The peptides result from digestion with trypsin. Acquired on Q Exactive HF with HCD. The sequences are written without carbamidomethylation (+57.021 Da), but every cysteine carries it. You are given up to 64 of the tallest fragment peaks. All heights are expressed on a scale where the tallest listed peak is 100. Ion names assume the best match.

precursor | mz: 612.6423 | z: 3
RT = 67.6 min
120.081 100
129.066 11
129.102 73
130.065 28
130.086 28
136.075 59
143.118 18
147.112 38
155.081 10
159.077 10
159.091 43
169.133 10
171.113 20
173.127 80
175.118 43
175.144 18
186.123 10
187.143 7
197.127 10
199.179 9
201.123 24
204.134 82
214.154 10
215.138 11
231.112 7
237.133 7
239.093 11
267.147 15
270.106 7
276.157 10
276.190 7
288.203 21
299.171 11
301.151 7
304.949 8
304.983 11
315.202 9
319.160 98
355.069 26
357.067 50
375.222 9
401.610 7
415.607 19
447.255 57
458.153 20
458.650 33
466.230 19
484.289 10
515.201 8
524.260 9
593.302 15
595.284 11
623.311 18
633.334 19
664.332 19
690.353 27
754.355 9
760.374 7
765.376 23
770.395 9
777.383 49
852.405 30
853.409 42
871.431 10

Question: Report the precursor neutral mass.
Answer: 1834.905 Da. Working: subtract the proton mass 1.00728 from the m/z, then multiply by 3.

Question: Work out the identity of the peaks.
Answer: y1 at 147.11, y2 at 276.16, y3 at 375.22, y5 at 593.30, y6 at 664.33, y7 at 765.38, y8 at 852.41, b6 at 623.31, b7 at 770.40, b8 at 871.43, y1-H2O at 129.10, y1-NH3 at 130.09, b8-H2O at 853.41, immonium F at 120.08

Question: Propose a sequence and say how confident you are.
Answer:
- VN[Deamidated]THGIFTISTASMVEK (0.95)

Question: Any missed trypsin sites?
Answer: It has none.

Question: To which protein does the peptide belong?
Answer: Heat shock protein 105 kDa (Hsph1, Q61699), residues 484 to 500.

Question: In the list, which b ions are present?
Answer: b6, b7 and b8.